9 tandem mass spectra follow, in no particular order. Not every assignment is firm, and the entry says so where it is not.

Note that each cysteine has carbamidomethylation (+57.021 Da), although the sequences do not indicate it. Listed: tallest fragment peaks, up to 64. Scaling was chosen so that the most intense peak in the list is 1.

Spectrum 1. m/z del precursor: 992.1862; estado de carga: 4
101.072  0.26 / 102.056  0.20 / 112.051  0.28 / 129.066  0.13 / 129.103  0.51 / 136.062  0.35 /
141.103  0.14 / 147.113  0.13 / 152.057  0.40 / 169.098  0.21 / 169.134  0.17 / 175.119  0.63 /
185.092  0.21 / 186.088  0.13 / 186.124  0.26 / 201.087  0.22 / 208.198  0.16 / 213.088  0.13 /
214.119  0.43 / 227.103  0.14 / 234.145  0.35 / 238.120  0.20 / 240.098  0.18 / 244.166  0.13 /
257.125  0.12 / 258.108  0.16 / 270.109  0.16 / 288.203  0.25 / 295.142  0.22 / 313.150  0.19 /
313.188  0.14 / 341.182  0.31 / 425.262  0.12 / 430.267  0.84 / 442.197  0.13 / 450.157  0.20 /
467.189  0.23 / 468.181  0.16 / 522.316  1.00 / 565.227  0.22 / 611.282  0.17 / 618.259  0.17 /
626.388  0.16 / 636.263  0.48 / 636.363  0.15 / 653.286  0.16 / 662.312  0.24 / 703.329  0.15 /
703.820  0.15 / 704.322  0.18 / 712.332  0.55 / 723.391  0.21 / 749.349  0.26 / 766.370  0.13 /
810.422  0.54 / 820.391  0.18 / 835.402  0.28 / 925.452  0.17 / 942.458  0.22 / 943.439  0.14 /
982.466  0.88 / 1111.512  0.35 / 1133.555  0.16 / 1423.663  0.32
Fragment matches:
101.072 → a1
102.056 → imm E
175.119 → y1
186.088 → b2
270.109 → b3-NH3
288.203 → y2
295.142 → internal-PSQ-H2O
313.150 → internal-PSQ
313.188 → internal-LAAG
341.182 → internal-PDK
425.262 → y3
442.197 → internal-EPSQ
522.316 → y4
611.282 → y11-H2O++
636.363 → y5
653.286 → b7-H3PO4
703.329 → y13-H2O++
703.820 → y13-NH3++
704.322 → y13-NH3++ iso1
712.332 → y13++
723.391 → y6
766.370 → b8-H3PO4
810.422 → y7
925.452 → y8
982.466 → y9
1111.512 → y10
1423.663 → y13
Candidate peptides:
- QGTES(ph)PALATSST(ph)PDKPASLAAGNEPSQEGDSSNPHIR via the M+1 peak (speculative)
- QGTES(ph)PALATSSTPDKPAS(ph)LAAGNEPSQEGDSSNPHIR via the M+1 peak (speculative)
- QGTES(ph)PALATSS(ph)TPDKPASLAAGNEPSQEGDSSNPHIR via the M+1 peak (speculative)
- QGTES(ph)PALATS(ph)STPDKPASLAAGNEPSQEGDSSNPHIR via the M+1 peak (speculative)

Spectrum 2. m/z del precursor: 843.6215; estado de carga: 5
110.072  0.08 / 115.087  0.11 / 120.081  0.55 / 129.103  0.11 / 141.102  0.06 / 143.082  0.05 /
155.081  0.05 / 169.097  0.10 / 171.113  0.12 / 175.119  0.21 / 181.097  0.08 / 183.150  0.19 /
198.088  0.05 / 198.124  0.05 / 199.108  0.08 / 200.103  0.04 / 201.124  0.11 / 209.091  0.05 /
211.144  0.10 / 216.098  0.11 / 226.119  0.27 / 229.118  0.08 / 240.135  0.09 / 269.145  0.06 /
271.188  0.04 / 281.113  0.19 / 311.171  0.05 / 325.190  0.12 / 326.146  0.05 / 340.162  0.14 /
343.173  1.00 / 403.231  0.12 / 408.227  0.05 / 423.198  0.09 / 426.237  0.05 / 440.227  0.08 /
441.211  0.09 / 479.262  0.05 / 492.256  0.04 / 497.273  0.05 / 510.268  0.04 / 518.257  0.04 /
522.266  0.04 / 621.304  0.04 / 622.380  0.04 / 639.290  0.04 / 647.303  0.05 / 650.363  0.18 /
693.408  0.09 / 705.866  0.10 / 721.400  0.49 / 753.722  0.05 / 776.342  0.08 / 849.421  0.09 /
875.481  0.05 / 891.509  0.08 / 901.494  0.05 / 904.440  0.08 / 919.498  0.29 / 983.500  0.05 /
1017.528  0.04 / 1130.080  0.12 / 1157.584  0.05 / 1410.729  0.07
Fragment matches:
110.072 → imm H
141.102 → internal-AP-CO
155.081 → internal-PG
169.097 → internal-AP
171.113 → internal-VA
175.119 → y1
181.097 → internal-PT-H2O
183.150 → internal-PI-CO
198.088 → internal-NT-H2O
198.124 → internal-PQ-CO
199.108 → internal-PT
200.103 → internal-AQ
201.124 → internal-IS
211.144 → internal-PI
216.098 → internal-NT
226.119 → internal-PQ
229.118 → internal-DL
269.145 → b5++
325.190 → internal-PLN
326.146 → b3-NH3
340.162 → internal-PQN
343.173 → b3
403.231 → y3
423.198 → b4-NH3
426.237 → internal-NTPL
440.227 → b4
441.211 → internal-TPQN
497.273 → internal-PLNTA
518.257 → y4
522.266 → internal-PISSH
647.303 → y5
650.363 → b6
693.408 → a7
705.866 → y13-H3PO4++
721.400 → b7
776.342 → y6
891.509 → a9
901.494 → b9-H2O
904.440 → y7
919.498 → b9
1017.528 → y8
1130.080 → y21-H3PO4++
1157.584 → y10-H3PO4
1410.729 → y13-H3PO4
Candidate peptides:
- RADPPIAPTPQNTPLNTAPISSHAQQPGVAS(ph)IKEEDLDR via the M+2 peak (good)

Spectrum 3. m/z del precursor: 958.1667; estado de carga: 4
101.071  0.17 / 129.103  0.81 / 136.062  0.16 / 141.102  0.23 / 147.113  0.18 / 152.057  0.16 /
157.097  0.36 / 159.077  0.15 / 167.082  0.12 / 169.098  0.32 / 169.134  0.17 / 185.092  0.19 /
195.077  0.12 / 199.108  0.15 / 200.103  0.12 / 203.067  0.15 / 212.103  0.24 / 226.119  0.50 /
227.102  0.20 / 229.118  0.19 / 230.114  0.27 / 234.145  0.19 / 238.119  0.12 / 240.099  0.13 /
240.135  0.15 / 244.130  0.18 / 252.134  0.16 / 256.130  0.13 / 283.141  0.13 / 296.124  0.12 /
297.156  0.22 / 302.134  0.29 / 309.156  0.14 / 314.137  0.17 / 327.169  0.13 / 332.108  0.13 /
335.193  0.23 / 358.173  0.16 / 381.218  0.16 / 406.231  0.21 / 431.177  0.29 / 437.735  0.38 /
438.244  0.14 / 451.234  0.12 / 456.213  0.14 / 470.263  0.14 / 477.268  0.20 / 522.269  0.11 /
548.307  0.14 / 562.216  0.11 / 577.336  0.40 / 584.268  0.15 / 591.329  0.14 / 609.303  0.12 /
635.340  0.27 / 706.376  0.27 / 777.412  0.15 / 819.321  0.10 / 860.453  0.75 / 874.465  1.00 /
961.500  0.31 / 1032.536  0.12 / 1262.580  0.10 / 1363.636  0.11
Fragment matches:
101.071 → imm Q
129.103 → y1-H2O
147.113 → y1
203.067 → b2
212.103 → internal-ASA-H2O
226.119 → internal-AAT-H2O
230.114 → internal-ASA
234.145 → y2
238.119 → internal-ASP-H2O
240.135 → internal-PAA
244.130 → internal-AAT
256.130 → internal-ASP
296.124 → internal-PES-H2O
302.134 → b3
314.137 → internal-PES
327.169 → internal-ASPA
332.108 → internal-TDD
335.193 → y3
358.173 → internal-QTQ
406.231 → y4
431.177 → b4
437.735 → y10++
456.213 → internal-PESAA
477.268 → y5
548.307 → y6
562.216 → b5
584.268 → internal-PESAAQ
635.340 → y7
706.376 → y8
777.412 → y9
819.321 → b8
874.465 → y10
961.500 → y11
1032.536 → y12
1262.580 → y14
1363.636 → y15
Candidate peptides:
- SDVEMADASAAQT(ph)PAPESAAQTQQTDDASPAASAAATSK via the M+1 peak (tentative)
- SDVEMADAS(ph)AAQTPAPESAAQTQQTDDASPAASAAATSK via the M+1 peak (speculative)

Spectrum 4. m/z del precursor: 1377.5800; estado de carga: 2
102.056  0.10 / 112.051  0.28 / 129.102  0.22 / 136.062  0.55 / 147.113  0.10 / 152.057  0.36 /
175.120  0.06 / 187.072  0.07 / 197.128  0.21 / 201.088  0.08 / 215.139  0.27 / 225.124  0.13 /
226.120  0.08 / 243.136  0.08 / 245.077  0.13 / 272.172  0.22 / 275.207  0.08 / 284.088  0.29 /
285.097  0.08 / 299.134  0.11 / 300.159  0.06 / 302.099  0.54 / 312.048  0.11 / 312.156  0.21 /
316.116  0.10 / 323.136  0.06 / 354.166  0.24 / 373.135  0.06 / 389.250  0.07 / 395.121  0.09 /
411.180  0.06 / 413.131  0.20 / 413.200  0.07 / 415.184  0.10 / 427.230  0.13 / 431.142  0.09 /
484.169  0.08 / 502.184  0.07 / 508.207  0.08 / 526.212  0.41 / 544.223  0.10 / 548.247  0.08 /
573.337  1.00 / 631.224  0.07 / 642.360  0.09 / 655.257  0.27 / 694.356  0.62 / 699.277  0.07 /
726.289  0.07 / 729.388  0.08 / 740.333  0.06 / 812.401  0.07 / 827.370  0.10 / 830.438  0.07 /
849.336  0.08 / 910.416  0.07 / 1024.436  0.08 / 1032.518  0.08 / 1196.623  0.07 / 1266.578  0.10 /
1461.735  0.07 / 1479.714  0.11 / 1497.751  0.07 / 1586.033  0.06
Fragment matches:
102.056 → a1
129.102 → y1-H2O
147.113 → y1
215.139 → a2
225.124 → b2-H2O
243.136 → b2
275.207 → y2
284.088 → internal-EGD-H2O
299.134 → internal-PSN
302.099 → internal-EGD
312.156 → internal-PVD
316.116 → internal-DEA
354.166 → b3-H2O
373.135 → internal-GDEA
389.250 → y3
411.180 → b4-H2O
413.200 → internal-TPVD
415.184 → internal-LEGD
427.230 → internal-PSNK
431.142 → internal-EGDE
526.212 → b5-H2O
544.223 → b5
573.337 → y5
642.360 → y6-H3PO4
655.257 → b6-H2O
726.289 → b7-H2O
729.388 → y7-H3PO4
740.333 → y6
827.370 → y7
830.438 → y8-H3PO4
910.416 → y8-H2O
Candidate peptides:
- ELEGDEAGTGTPVDT(ph)SSVTSS(ph)PSNKK via the M+1 peak (speculative)
- ELEGDEAGTGTPVDTS(ph)SVTSS(ph)PSNKK via the M+1 peak (speculative)
- ELEGDEAGTGTPVDTSS(ph)VTSS(ph)PSNKK via the M+1 peak (speculative)

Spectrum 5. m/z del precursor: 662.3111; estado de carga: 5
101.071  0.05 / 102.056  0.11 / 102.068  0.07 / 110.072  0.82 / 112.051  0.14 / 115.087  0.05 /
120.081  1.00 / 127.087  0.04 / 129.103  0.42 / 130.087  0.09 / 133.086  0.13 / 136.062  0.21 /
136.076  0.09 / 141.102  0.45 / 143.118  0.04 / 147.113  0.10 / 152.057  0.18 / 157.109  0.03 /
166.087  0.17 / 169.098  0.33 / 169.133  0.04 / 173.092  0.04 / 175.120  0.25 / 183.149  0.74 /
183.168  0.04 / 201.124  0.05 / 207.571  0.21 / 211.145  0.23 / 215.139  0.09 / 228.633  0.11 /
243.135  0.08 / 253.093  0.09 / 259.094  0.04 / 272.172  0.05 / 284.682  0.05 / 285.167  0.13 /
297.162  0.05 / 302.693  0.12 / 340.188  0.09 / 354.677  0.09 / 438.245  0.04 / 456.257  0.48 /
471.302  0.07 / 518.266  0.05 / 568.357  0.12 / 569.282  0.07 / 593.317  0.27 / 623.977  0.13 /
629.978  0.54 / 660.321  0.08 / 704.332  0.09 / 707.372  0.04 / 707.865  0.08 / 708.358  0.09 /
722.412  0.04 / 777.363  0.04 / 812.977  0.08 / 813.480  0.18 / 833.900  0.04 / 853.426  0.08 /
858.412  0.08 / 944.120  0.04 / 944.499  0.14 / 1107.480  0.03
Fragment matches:
101.071 → imm Q
102.056 → imm E
110.072 → imm H
141.102 → a2
157.109 → y1-H2O
169.098 → b2
175.120 → y1
228.633 → y4++
272.172 → y2
297.162 → y5++
340.188 → internal-PIE
354.677 → y6++
438.245 → y4-H2O
456.257 → y4
518.266 → y9++
569.282 → y15+++
593.317 → y5
707.865 → y12++
853.426 → y15++
Candidate peptides:
- PAPIEEGSNT(ph)PGRQSPGHHIELVDDHPSPR via the M+1 peak (tentative)
- PAPIEEGSNTPGRQS(ph)PGHHIELVDDHPSPR via the M+1 peak (speculative)
- PAPIEEGS(ph)NTPGRQSPGHHIELVDDHPSPR via the M+1 peak (speculative)

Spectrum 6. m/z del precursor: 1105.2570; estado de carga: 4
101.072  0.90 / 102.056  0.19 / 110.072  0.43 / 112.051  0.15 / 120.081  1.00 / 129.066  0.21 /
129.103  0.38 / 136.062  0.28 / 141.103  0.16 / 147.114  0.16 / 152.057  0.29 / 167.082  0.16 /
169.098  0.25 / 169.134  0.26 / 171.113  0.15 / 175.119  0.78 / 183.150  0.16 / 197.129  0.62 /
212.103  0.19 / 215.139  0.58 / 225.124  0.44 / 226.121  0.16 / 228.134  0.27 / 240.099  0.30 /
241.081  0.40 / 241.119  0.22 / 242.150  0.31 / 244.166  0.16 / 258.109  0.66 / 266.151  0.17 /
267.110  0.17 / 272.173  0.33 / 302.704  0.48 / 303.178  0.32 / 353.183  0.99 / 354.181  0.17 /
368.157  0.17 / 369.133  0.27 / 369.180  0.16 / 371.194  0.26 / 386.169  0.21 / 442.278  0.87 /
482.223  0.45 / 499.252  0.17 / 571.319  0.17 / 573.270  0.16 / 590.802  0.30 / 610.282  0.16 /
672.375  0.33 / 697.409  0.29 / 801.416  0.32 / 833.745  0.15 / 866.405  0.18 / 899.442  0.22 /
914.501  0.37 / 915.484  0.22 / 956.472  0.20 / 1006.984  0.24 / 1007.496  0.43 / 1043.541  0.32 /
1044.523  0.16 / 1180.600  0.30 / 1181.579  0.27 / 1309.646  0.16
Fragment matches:
101.072 → imm Q
102.056 → a1
110.072 → imm H
120.081 → imm F
129.066 → internal-GA
141.103 → internal-PA-CO
169.098 → internal-PA
169.134 → internal-PV-CO
171.113 → internal-AV
175.119 → y1
197.129 → internal-PV
215.139 → a2
225.124 → b2-H2O
228.134 → internal-NL
240.099 → internal-QE-H2O
242.150 → internal-LQ
258.109 → internal-QE
267.110 → internal-HE
353.183 → b3-H2O
368.157 → internal-HET
371.194 → b3
386.169 → internal-QEQ
442.278 → y4
482.223 → b4-H2O
499.252 → internal-LQEQ
571.319 → y5
590.802 → y10++
610.282 → b5-H2O
672.375 → y6
801.416 → y7
899.442 → y16++
914.501 → y8
956.472 → y17++
1006.984 → y18++
1043.541 → y9
1180.600 → y10
1309.646 → y11
Candidate peptides:
- ELQEQLQM(ox)GGAIHETSGSQS(ph)PVTNGGFNLEHELETEPAVR via the M+2 peak (tentative)
- ELQEQLQM(ox)GGAIHETS(ph)GSQSPVTNGGFNLEHELETEPAVR via the M+2 peak (speculative)
- ELQEQLQM(ox)GGAIHETSGS(ph)QSPVTNGGFNLEHELETEPAVR via the M+2 peak (speculative)
- ELQEQLQM(ox)GGAIHET(ph)SGSQSPVTNGGFNLEHELETEPAVR via the M+2 peak (speculative)

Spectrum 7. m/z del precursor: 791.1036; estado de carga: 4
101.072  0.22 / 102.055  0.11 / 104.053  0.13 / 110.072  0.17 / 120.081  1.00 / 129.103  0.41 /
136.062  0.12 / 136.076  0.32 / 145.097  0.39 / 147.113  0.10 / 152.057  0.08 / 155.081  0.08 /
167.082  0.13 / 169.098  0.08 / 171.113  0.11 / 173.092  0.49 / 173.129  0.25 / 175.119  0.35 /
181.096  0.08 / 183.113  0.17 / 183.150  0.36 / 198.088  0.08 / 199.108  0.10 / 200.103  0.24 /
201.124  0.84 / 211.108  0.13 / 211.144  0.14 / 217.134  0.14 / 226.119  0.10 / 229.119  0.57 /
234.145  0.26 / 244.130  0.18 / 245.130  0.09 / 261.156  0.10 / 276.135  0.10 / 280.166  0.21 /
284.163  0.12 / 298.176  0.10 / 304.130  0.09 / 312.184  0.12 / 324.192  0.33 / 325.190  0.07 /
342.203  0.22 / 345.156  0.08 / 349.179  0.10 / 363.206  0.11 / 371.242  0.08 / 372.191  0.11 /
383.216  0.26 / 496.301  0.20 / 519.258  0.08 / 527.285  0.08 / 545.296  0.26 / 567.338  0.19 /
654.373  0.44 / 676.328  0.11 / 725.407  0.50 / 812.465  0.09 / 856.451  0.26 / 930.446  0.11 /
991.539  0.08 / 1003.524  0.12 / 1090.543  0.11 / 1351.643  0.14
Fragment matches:
101.072 → imm Q
104.053 → imm M
110.072 → imm H
120.081 → imm F
145.097 → a2
155.081 → b2-H2O
173.092 → b2
173.129 → internal-IS-CO
175.119 → y1
183.113 → internal-IS-H2O
183.150 → internal-PI-CO
200.103 → internal-AQ
201.124 → internal-IS
211.144 → internal-PI
226.119 → b3-H2O
244.130 → b3
276.135 → internal-QF
280.166 → internal-PIS-H2O
298.176 → internal-PIS
312.184 → y2
363.206 → y7++
372.191 → b4
383.216 → y3
496.301 → y4
519.258 → b5
567.338 → y5
654.373 → y6
676.328 → y13++
725.407 → y7
856.451 → y8
1003.524 → y9
1090.543 → y10
1351.643 → y13
Candidate peptides:
- TAAQFSVS(ph)PSTFQS(ph)PISSSSFMASALAHR via the M+1 peak (tentative)
- TAAQFS(ph)VSPSTFQS(ph)PISSSSFMASALAHR via the M+1 peak (speculative)
- TAAQFSVSPS(ph)TFQS(ph)PISSSSFMASALAHR via the M+1 peak (speculative)
- TAAQFSVS(ph)PS(ph)TFQSPISSSSFMASALAHR via the M+1 peak (speculative)

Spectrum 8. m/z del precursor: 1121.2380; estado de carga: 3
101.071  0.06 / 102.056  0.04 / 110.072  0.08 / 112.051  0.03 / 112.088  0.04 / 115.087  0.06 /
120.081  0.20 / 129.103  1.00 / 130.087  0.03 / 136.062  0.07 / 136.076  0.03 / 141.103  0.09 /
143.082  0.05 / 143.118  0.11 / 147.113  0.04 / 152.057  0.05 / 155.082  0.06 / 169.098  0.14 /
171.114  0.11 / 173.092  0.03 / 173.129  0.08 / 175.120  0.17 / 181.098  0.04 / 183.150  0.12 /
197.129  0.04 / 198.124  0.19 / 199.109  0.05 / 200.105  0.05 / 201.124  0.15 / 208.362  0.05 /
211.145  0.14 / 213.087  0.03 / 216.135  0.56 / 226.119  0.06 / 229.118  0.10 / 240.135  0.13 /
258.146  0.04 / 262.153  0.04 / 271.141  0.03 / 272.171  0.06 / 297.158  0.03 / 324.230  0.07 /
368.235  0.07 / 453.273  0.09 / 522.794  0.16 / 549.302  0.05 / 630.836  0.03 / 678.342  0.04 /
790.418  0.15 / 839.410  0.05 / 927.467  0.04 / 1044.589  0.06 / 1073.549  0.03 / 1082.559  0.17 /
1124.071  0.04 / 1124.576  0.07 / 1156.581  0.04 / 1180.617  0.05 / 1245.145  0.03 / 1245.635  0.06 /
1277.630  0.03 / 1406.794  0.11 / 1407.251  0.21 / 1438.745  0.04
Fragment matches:
102.056 → imm E
112.088 → imm R-NH3
120.081 → imm F
143.118 → a2
171.114 → b2
175.120 → y1
240.135 → b3-H2O
258.146 → b3
262.153 → y2
324.230 → internal-PLL
368.235 → b4-H2O
453.273 → internal-PLLE
522.794 → y9++
549.302 → y5
630.836 → y11-H3PO4++
678.342 → y6
790.418 → y14-H3PO4++
839.410 → y14++
1044.589 → y9
1082.559 → y20-H3PO4++
1438.745 → y26-H3PO4++
Candidate peptides:
- GLSKPLLELM(ox)PTLGTDAFTFS(ph)PIRESTVSR via the M+2 peak (good)

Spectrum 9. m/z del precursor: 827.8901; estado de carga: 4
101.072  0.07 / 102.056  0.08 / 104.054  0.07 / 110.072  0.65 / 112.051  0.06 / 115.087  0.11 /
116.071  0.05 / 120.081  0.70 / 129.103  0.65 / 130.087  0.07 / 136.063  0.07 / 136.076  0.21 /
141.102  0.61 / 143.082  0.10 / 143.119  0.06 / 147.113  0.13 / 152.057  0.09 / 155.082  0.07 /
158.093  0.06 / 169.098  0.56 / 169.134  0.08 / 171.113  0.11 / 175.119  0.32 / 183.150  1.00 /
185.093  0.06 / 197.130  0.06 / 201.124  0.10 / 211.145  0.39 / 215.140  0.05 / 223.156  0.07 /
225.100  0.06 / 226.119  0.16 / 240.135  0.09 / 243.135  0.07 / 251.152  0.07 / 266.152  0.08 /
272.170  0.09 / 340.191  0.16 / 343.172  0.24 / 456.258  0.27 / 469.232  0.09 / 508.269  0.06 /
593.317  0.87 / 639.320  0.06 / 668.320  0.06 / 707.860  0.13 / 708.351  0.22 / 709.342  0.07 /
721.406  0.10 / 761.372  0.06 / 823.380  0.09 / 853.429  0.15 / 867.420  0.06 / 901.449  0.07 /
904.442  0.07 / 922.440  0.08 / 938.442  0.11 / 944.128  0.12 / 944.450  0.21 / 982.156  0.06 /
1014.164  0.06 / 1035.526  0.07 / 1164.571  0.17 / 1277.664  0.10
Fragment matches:
101.072 → imm Q
102.056 → imm E
110.072 → imm H
141.102 → a2
155.082 → internal-PG
158.093 → y1-NH3
169.098 → b2
175.119 → y1
183.150 → internal-PI-CO
185.093 → internal-SP
211.145 → internal-PI
215.140 → internal-IE-CO
223.156 → internal-HI-CO
243.135 → internal-IE
251.152 → internal-HI
266.152 → b3
272.170 → y2
340.191 → internal-PIE
456.258 → y4
469.232 → internal-PIEE
508.269 → b5
593.317 → y5
639.320 → y11++
707.860 → y12++
708.351 → y6
823.380 → y7
853.429 → y15++
904.442 → y8-H2O
922.440 → y8
1035.526 → y9
1164.571 → y10
1277.664 → y11
Candidate peptides:
- PAPIEEGSNT(ph)PGRQSPGHHIELVDDHPSPR via the M+2 peak (tentative)
- PAPIEEGSNTPGRQS(ph)PGHHIELVDDHPSPR via the M+2 peak (speculative)
- PAPIEEGS(ph)NTPGRQSPGHHIELVDDHPSPR via the M+2 peak (speculative)

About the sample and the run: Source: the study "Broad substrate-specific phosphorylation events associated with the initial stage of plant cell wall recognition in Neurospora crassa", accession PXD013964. The sample was prepared from Neurospora crassa. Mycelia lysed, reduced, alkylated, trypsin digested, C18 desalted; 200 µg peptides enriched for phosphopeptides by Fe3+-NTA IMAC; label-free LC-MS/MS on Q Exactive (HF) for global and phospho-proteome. Digestion of the proteins employed trypsin.